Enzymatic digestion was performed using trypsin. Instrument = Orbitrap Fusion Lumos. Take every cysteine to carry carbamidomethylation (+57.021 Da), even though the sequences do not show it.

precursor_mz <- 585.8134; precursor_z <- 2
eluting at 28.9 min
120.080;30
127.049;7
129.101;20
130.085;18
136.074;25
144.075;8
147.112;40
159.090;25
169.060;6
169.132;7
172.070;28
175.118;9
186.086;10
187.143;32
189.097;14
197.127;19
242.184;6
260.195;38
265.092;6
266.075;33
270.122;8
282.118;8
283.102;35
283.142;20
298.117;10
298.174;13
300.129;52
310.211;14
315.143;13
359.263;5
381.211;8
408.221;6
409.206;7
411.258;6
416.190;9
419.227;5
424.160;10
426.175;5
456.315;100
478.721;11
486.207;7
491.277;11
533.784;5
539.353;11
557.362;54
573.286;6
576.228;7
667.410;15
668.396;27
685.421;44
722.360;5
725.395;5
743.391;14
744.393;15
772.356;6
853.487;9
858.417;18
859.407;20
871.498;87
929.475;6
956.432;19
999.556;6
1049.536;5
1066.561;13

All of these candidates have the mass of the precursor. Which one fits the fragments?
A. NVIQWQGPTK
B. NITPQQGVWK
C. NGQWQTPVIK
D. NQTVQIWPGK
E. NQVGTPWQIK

Option C. Matched fragment ions of the b and y series: 1 for A, 1 for B, 11 for C, 1 for D and 2 for E.

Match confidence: 99%
Peak annotations: 129.101: y1-H2O, 130.085: y1-NH3, 144.075: a2, 147.112: y1, 159.090: Imm-W, 169.132: internal PV-CO, 172.070: b2, 186.086: internal GQ, 197.127: internal PV, 242.184: y2-H2O, 260.195: y2, 282.118: b3-H2O, 283.102: b3-NH3, 298.174: internal TPV, 300.129: b3, 310.211: internal PVI, 315.143: internal QW, 359.263: y3, 411.258: internal TPVI, 416.190: internal WQT, 456.315: y4, 486.207: b4, 491.277: y8-H2O²⁺, 539.353: y5-H2O, 557.362: y5, 667.410: y6-H2O, 668.396: y6-NH3, 685.421: y6, 853.487: y7-H2O, 871.498: y7, 999.556: y8